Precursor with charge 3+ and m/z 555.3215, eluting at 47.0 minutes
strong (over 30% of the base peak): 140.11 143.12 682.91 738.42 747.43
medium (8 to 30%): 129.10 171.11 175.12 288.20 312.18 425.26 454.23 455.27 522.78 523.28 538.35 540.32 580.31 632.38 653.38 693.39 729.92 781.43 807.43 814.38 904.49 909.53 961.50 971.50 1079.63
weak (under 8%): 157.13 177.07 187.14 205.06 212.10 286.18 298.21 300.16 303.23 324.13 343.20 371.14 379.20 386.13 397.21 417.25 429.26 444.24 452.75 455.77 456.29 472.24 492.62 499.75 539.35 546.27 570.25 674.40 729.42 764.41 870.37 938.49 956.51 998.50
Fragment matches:
a2 143.12
b2 171.11
y1 175.12
TK(+56.03) internal 286.18
b3 300.16
y2 312.18
TK(+56.03)G internal 343.20
y3 425.26
TK(+56.03)GI internal 456.29
ETK(+56.03)G internal 472.24
y4 538.35
y9²⁺ 540.32
y10²⁺ 632.38
y5 653.38
y11²⁺ 682.91
y12-H2O²⁺ 738.42
y12²⁺ 747.43
y6-NH3 764.41
y6 781.43
y7 909.53
y9 1079.63
Possible identities:
- GLETK(+56.03)GIKQDLIHR: 0.90
Calculated mass: 1662.9417 Da
Mass error: +0.6 ppm
Matched intensity: 60%
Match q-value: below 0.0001
Protein: SAP domain-containing ribonucleoprotein (SARNP, P82979)
Residues: 24-37
Neutral mass: 1662.943 Da
Order taken from the database: G1-L2, G6-I7

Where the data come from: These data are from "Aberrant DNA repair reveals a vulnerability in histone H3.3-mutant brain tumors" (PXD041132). Species: Homo sapiens. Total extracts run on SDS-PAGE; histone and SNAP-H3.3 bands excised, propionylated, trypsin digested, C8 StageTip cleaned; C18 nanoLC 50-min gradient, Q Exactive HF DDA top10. Protein digestion was performed with trypsin. Precursors were fragmented using HCD; instrument: Q Exactive HF.